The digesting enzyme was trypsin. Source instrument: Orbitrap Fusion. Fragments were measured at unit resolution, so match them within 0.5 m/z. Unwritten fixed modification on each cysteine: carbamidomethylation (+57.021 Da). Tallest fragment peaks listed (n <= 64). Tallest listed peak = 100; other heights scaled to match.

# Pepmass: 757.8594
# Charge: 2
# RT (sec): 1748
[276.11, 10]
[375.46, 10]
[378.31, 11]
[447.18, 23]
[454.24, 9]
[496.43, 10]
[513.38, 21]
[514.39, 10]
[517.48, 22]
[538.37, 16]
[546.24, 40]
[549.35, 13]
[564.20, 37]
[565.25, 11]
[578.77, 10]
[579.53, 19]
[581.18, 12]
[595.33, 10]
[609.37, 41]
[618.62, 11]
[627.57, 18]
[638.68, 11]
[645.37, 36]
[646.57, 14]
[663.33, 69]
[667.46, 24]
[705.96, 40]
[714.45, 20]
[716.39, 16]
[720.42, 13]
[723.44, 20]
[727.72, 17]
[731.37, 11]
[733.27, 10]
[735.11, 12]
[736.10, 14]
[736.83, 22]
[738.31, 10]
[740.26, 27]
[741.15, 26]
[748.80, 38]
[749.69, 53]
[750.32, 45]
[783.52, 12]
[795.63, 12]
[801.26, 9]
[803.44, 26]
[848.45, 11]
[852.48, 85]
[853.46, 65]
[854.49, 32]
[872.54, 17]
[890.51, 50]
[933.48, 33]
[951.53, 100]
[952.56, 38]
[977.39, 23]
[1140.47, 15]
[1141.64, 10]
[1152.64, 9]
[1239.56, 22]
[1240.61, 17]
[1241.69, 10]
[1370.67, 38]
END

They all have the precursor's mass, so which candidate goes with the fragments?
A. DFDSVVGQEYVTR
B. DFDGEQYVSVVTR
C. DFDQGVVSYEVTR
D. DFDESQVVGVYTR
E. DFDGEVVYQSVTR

A fits best.

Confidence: very high, 99%
Ion assignments: {"y8": 951.53, "y7": 852.48, "b6": 663.33, "parent-NH3++": 749.69, "b5-H2O": 546.24, "y8 13C": 952.56, "parent-H2O++": 748.80, "b5": 564.20, "b6-H2O": 645.37, "y5": 667.46, "b4-H2O": 447.18, "b9": 977.39, "b11": 1239.56, "b11 13C": 1240.61, "y4": 538.37, "b10": 1140.47, "b6-H2O 13C": 646.57, "b7": 720.42, "b8": 848.45, "b5 13C": 565.25, "b10 13C": 1141.64, "y2": 276.11}